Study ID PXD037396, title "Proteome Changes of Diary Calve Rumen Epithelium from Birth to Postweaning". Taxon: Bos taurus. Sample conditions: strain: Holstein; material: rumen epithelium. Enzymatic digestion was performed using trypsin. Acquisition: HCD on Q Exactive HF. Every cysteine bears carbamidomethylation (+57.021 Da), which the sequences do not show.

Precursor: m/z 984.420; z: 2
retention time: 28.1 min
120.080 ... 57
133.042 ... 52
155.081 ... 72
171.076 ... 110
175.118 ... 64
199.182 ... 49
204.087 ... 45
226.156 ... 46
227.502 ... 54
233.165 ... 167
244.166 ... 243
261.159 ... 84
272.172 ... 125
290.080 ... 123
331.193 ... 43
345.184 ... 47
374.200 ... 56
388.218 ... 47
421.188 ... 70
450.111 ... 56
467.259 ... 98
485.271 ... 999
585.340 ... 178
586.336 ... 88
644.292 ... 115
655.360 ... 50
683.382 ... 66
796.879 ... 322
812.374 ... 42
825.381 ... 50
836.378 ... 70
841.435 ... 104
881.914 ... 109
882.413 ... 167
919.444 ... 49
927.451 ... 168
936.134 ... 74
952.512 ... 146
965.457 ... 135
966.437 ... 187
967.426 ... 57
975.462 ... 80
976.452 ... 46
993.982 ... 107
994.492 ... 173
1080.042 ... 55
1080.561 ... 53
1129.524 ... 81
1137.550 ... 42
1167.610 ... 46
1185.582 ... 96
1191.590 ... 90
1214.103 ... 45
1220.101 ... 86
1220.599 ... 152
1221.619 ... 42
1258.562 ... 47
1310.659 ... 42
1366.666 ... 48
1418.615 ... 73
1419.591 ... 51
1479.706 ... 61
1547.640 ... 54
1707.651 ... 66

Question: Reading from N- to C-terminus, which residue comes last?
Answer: Lysine, K.

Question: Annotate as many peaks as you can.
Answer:
| m/z | ion |
|---|---|
| 244.17 | y2 |
| 331.19 | y3 |
| 388.22 | y4 |
| 485.27 | y5 |
| 841.44 | y9 |
| 1129.52 | y11 |
| 1258.56 | y12 |
| 1418.62 | y13 |
| 1547.64 | y14 |
| 1707.65 | y15 |
| 261.16 | b2 |
| 421.19 | b3 |
| 226.16 | y2-H2O |
| 467.26 | y5-H2O |
| 233.17 | a2 |
| 450.11 | int. CEC |
| 120.08 | imm F |
| 133.04 | imm C(cam) |

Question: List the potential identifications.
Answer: FICECECQGEGIPGSPK
Assignment confidence: 0.99

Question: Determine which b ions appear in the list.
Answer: b2 and b3.